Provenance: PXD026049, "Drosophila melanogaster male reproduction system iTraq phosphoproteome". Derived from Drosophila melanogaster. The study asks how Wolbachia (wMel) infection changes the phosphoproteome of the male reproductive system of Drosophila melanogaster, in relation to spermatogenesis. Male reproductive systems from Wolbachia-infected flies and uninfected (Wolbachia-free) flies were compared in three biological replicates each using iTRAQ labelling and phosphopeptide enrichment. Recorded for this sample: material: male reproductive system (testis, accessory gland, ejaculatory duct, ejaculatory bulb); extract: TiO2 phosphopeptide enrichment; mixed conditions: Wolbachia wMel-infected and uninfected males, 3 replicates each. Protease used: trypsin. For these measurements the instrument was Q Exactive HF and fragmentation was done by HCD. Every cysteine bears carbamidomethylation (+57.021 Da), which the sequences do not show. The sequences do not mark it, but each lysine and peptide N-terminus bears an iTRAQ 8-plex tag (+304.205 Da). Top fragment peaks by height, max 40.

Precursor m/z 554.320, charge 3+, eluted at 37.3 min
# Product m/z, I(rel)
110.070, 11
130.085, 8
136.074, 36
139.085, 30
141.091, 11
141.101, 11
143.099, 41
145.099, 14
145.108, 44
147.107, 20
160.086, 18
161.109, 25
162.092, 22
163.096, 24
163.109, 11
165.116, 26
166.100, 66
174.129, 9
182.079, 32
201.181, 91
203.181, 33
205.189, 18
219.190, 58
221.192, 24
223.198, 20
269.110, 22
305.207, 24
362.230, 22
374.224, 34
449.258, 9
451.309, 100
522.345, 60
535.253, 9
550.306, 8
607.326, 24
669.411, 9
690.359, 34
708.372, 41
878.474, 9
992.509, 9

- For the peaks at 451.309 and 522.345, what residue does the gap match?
  The gap comes to 71.036. The residue that fits is alanine (A), residue mass 71.037.

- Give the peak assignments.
  y1 at 451.309 | y2 at 522.345 | y3 at 669.411 | b1 at 362.230 | b2 at 449.258 | b3 at 550.306 | b4 at 607.326 | b5 at 708.372 | b7 at 878.474 | b8 at 992.509 | b5-H2O at 690.359 | tag ion at 305.207

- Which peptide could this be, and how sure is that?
  GSTGTLGNFAK (high, 99%)